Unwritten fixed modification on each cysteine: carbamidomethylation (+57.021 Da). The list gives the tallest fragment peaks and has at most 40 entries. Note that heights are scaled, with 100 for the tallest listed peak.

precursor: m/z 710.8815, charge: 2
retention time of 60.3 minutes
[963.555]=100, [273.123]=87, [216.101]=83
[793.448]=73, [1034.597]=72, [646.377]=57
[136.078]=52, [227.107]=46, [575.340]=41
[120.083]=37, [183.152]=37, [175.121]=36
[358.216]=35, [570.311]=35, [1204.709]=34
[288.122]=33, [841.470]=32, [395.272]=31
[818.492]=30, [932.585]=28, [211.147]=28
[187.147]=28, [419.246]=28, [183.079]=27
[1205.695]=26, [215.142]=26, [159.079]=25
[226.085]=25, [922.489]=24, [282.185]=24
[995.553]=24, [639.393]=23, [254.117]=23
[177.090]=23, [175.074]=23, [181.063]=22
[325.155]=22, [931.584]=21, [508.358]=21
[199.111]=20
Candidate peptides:
* SQGLAGLFAGVFPR isolated at M+1 - very likely
Chemical formula: C66H102N18O17
Calculated monoisotopic mass: 1418.7670 Da
Intensity explained: 44%
Bonds covered: 9 of 13
Source protein: Mitochondrial S-adenosylmethionine carrier protein (SLC25A26, Q70HW3)
Protein positions: 231-244
Residues the ladder does not order: S1-Q2, G6-L7, G10-V11, F12-P13
Fragment assignments:
ion	m/z
F immonium	120.083
y1	175.121
b2	216.101
b3	273.123
y3	419.246
y5	575.340
y6	646.377
y7	793.448
y9	963.555
y10	1034.597
y12	1204.709

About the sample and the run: The sample is from Homo sapiens. Peptides were produced with trypsin as the protease. Dissociation method: HCD.